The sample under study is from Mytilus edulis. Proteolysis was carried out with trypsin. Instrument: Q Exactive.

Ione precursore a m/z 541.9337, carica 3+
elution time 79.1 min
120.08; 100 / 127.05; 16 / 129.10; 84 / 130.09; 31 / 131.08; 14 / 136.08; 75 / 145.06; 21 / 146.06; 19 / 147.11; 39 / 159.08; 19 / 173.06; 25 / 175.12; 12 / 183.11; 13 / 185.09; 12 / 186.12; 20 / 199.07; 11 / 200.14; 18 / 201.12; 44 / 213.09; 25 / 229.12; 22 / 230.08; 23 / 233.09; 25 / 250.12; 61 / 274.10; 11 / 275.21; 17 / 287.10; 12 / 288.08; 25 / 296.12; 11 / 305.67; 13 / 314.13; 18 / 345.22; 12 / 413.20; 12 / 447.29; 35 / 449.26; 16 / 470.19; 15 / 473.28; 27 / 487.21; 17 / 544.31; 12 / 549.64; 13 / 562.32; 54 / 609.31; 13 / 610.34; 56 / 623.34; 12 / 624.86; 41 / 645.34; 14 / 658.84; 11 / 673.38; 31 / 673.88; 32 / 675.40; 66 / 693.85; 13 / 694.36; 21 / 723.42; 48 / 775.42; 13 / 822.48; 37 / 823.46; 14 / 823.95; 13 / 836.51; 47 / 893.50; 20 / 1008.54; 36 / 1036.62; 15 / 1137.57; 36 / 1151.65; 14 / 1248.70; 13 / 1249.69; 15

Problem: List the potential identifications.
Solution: TGDNVEDAFLDTAKK, probability 99%

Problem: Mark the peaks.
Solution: 120.08 = imm(F) | 129.10 = y1-H2O | 130.09 = y1-NH3 | 131.08 = a2 | 147.11 = y1 | 159.08 = b2 | 274.10 = b3 | 275.21 = y2 | 287.10 = int GDN | 447.29 = y4 | 470.19 = b5-NH3 | 487.21 = b5 | 544.31 = y5-H2O | 562.32 = y5 | 675.40 = y6 | 822.48 = y7 | 893.50 = y8 | 1008.54 = y9 | 1137.57 = y10

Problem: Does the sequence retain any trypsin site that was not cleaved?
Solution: 1, located after K14.